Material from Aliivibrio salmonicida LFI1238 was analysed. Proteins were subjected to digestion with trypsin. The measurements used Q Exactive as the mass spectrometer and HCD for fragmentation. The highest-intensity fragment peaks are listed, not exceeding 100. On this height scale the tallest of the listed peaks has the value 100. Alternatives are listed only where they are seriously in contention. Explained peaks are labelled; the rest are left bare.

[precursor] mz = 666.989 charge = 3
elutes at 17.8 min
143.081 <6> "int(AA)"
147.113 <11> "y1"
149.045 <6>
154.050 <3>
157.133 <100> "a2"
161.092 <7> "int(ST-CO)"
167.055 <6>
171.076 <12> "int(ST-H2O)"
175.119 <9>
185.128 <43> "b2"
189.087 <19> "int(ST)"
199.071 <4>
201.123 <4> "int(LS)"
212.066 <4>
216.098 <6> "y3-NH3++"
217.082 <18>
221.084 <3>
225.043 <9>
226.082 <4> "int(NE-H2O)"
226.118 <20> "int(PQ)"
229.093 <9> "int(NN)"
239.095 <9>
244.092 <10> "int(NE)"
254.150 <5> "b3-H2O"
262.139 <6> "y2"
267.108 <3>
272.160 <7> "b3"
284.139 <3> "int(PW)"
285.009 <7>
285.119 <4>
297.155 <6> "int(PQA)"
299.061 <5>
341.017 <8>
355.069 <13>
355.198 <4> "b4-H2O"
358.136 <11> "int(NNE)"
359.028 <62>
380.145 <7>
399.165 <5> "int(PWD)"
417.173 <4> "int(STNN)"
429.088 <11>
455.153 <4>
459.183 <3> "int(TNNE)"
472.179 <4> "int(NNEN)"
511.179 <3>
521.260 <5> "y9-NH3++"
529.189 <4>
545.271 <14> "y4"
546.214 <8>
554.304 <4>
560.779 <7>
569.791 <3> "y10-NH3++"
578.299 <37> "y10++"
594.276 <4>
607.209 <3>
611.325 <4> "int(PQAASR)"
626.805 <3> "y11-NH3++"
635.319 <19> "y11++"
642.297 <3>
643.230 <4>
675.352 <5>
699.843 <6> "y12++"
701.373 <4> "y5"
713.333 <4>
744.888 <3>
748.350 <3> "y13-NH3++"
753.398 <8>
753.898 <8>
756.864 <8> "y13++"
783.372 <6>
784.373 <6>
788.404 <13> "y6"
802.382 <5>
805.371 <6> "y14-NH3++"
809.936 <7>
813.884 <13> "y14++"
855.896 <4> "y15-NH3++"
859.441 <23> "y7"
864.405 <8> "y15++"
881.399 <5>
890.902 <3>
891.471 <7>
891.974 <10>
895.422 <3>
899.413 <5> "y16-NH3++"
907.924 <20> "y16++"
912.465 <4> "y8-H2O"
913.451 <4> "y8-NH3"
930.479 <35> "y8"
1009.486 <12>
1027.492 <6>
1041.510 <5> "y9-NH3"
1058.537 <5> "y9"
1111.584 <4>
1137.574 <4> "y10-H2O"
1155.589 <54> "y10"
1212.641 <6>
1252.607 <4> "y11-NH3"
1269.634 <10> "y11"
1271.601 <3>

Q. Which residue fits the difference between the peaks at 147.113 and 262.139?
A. The interval measures 115.026 and matches aspartate (D), residue mass 115.027.

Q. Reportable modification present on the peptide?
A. No, nothing to report.

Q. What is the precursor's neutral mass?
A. 1997.945 Da. Working: subtract the proton mass 1.00728 from the m/z, then multiply by 3.

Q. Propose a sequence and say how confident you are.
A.
- ALSTNNENPQAASRPWDK, fairly confident, 90%
Further peaks fit a co-eluting peptide: SEYLGVHTSLKNDEIHR (3+), giving y1 175.12, b2 217.08, b3 380.15, y4 554.30, y6 783.37, y9 1111.58